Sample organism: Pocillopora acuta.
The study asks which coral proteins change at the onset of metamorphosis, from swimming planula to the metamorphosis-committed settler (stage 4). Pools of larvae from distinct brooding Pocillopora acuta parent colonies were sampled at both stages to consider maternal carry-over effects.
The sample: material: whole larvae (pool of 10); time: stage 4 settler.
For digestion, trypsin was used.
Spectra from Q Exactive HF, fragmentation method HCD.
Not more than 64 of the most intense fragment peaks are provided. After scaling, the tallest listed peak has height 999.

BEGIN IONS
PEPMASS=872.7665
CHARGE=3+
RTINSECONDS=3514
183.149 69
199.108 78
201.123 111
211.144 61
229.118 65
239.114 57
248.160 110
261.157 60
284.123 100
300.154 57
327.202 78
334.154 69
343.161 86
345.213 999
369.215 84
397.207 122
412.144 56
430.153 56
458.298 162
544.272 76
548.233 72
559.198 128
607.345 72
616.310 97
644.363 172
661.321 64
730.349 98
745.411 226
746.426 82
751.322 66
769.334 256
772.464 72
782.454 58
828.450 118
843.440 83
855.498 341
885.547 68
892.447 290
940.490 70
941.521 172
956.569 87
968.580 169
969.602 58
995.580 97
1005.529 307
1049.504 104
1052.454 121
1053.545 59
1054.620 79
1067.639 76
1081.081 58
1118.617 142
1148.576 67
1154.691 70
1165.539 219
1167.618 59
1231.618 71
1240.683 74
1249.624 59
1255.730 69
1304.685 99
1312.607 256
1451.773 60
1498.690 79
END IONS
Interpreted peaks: y2 at 248.16, y3 at 345.21, y4 at 458.30, y6 at 644.36, y7 at 745.41, y8 at 892.45, y9 at 1005.53, y10 at 1118.62, y11 at 1304.69, y12 at 1451.77, b5 at 430.15, b6 at 559.20, b8 at 769.33, b11 at 1052.45, b12 at 1165.54, b13 at 1312.61, b14 at 1498.69, y3-H2O at 327.20, y8-CH4SO at 828.45, y10-CH4SO at 1054.62, b5-H2O at 412.14, b8-H2O at 751.32, PL-CO internal at 183.15, PT internal at 199.11, PL internal at 211.14, PEG internal at 284.12, EGI internal at 300.15, FW internal at 334.15, LPEG internal at 397.21, PLPEGI internal at 607.35
First choice: ADGGEEPLPEGIFWLLM[Oxidation]TGEIPTK (confidence 99%)
Modified residues: oxidation on M17
Chemical formula: C119H182N26O38S
Calculated mass: 2615.2829 Da
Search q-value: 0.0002
Observed mass: 2615.278 Da